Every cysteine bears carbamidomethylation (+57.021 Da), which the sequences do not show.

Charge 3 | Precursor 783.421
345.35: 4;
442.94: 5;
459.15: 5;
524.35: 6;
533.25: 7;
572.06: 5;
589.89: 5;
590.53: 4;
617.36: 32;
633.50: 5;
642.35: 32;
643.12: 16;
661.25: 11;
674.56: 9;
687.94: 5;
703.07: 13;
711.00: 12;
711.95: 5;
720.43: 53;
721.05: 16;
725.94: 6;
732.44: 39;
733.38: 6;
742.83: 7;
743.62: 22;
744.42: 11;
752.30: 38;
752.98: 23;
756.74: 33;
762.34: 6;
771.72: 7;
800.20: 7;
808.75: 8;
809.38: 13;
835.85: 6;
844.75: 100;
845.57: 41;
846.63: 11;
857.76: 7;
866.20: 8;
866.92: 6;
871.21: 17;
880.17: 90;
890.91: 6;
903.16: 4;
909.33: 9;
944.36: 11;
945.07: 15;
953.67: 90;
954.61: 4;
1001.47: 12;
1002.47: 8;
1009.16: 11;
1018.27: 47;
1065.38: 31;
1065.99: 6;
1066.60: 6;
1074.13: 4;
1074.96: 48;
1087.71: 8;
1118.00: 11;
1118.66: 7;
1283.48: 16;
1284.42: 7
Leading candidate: ISLEFATFRPNAGVLDGNTGIR
Estimated confidence: 99%
Monoisotopic mass: 2347.2284 Da | Matched intensity: 71% | Bonds covered: 16 of 21 | Precursor neutral mass: 2347.241 Da | Stretches of unproven order: P10-A12, G17-T19, G20-I21
Ions assigned: 345.35 = y3 +GIR | 617.36 = y6 +GNT | 732.44 = y7 +D | 944.36 = y9 +VL | 1001.47 = y10 +G | 1283.48 = y13 +PNA | 642.35 = y13++ | 720.43 = y14++ +R | 844.75 = y16++ +TF | 880.17 = y17++ +A | 953.67 = y18++ +F | 1018.27 = y19++ +E | 1074.96 = y20++ +L | 1118.00 = y21++ +S | 661.25 = b6 | 762.34 = b7 +T | 909.33 = b8 +F | 1065.38 = b9 +R | 533.25 = b9++ | 674.56 = b12++ +PNA | 703.07 = b13++ +G | 752.30 = b14++ +V | 809.38 = b15++ +L | 1087.71 = b21++ | 871.21 = y17-H2O++ | 1009.16 = y19-H2O++ | 743.62 = b14-H2O++ | 733.38 = y7 isotope | 1284.42 = y13 isotope

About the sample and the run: In terms of species, the sample is from Oryza sativa. The sample: material: undifferentiated cultured cells; extract: tryptic digest; fraction: IEF fraction 4. Cleaved with trypsin. MS instrument: LTQ Orbitrap. Low-resolution MS/MS; allow 0.5 m/z on fragment masses.